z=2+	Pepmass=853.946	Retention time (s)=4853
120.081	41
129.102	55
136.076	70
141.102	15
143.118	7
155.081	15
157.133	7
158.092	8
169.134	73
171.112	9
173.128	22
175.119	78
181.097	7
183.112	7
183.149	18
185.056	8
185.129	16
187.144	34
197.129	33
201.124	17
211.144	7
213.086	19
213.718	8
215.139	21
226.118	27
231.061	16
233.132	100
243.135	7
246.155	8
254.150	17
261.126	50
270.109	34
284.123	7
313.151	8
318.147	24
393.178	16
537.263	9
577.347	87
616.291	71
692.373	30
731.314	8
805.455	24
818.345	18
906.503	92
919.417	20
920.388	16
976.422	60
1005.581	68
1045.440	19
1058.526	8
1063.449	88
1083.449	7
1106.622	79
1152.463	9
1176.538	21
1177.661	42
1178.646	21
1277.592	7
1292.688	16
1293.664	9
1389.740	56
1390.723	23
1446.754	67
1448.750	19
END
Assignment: M[Oxidation]IGPDATVTLDFALAR
Reliability: very high
Modified residues: oxidation on M1; Theoretical neutral mass: 1705.8709 Da; Explained intensity: 61%; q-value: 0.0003; Measured neutral mass: 1705.877 Da
Peaks accounted for: y1 175.119, y2 246.155, y5 577.347, y6 692.373, y7 805.455, y8 906.503, y9 1005.581, y10 1106.622, y11 1177.661, y12 1292.688, y13 1389.740, y14 1446.754, b2 261.126, b3 318.147, b12 1277.592, y1-NH3 158.092, b2-CH4SO 197.129, b3-CH4SO 254.150, b6-CH4SO 537.263, a2 233.132, internal IG-CO 143.118, internal GP 155.081, internal AL-CO 157.133, internal IG 171.112, internal TV-CO 173.128, internal TV-H2O 183.112, internal AL 185.129, internal TL-CO 187.144, internal TV 201.124, internal PD 213.086, internal TL 215.139, internal GPD 270.109, internal PDA 284.123, imm. F 120.081

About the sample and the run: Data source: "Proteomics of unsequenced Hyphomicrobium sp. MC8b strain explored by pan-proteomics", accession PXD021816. Material from Hyphomicrobium sp. MC8b was analysed. Experimental condition: strain: MC8b; material: cells; medium: mineral minimal medium; time: exponential phase; genome: PRJEB40967. The protease here was trypsin. The measurements were made on Q Exactive HF.